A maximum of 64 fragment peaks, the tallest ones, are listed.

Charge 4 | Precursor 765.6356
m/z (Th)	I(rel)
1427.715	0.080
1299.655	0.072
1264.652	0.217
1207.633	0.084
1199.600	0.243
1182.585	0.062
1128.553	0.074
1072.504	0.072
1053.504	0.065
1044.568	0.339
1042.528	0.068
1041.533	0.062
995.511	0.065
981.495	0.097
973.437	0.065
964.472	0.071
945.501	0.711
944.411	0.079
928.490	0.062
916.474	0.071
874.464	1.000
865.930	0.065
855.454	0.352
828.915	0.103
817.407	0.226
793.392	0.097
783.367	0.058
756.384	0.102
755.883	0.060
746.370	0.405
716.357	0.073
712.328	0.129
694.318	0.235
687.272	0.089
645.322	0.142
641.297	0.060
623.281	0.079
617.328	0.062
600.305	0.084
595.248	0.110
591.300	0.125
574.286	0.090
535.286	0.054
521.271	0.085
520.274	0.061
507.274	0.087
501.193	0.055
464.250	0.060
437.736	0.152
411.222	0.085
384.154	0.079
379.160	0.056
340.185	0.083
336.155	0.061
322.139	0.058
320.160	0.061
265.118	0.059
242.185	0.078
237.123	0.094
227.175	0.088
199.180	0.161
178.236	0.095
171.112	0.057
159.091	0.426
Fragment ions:
- 227.175: b2
- 855.454: b8
- 1041.533: b9
- 521.271: b9++
- 1199.600: b11
- 600.305: b11++
- 623.281: y5-NH3
- 1182.585: b11-NH3
- 591.300: b11-H2O++
- 755.883: b15-NH3++
- 199.180: a2
- 320.160: int GYV
- 322.139: int GTY
- 340.185: int PEL
- 379.160: int GTYG
- 384.154: int YGY
- 411.222: int APEL
- 501.193: int PDSSN
- 574.286: int PELAY
- 645.322: int PELAYA
- 687.272: int PDSSNW
- 159.091: immonium W
- 756.384: b15-NH3++ M+1
- 1042.528: b9 M+1
Proposed peptide: LLKPDSSNWSAVAGTYGYVAPELAYAM[+57.0215]K - 25%; or LLKPDSSNWSAVAGTYGYVAPE[+57.0215]LAYAMK - 10%
The fragments leave the site open.
Precursor neutral mass: 3058.513 Da

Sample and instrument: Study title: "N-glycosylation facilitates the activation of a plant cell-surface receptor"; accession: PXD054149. Origin (species): Arabidopsis thaliana. The study investigates how N-glycosylation of the plant receptor kinase MIK2 promotes recognition of SCOOP peptides and co-receptor BAK1 binding. MIK2-HA was immunopurified from transgenic Arabidopsis seedlings and its N-glycosylation sites were mapped by LC-MS/MS; a single run is provided. Conditions of this sample: material: seedlings, MIK2-HA gel band; genotype: 35S::MIK2-HA overexpression; time: 2 weeks; medium: 1/2 MS plates; extract: anti-HA immunoprecipitation, in-gel trypsin digest. Digestion of the proteins employed trypsin. For these measurements the instrument was Orbitrap Fusion Lumos and fragmentation was done by HCD.